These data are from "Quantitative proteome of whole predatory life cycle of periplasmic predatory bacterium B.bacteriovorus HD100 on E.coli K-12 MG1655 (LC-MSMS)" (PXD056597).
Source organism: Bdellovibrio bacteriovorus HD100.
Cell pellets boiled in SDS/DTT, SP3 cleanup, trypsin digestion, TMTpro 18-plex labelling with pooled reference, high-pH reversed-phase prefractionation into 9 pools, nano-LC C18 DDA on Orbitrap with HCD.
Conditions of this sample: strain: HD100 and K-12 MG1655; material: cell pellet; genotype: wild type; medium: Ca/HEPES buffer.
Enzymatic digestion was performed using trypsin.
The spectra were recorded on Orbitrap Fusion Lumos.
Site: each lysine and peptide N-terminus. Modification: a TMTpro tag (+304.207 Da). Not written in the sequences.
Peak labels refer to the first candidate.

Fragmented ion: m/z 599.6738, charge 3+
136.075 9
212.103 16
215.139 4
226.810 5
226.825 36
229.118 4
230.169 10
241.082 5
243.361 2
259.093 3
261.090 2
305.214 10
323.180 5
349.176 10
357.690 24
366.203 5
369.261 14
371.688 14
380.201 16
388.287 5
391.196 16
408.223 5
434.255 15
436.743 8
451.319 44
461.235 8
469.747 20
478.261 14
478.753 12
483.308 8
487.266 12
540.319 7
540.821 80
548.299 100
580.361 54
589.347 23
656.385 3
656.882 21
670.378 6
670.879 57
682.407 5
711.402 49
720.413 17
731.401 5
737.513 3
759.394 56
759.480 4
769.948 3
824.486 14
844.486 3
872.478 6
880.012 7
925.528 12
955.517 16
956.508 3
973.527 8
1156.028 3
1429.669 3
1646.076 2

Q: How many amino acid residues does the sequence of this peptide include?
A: Its length is 10 residues.

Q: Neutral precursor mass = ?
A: 1796.000 Da, calculated as (m/z − 1.00728) × 3.

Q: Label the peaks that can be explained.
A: 451.319 y1, 580.361 y2, 711.402 y3, 824.486 y4, 925.528 y5, 434.255 b1, 548.299 b2, 759.394 b4, 872.478 b5, 973.527 b6, 955.517 b6-H2O, 956.508 b6-NH3, 731.401 a4, 844.486 a5, 212.103 int NP, 215.139 int IT, 261.090 int ME, 305.214 cleaved tag

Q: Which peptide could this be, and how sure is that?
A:
- ENPNITLMEK 0.99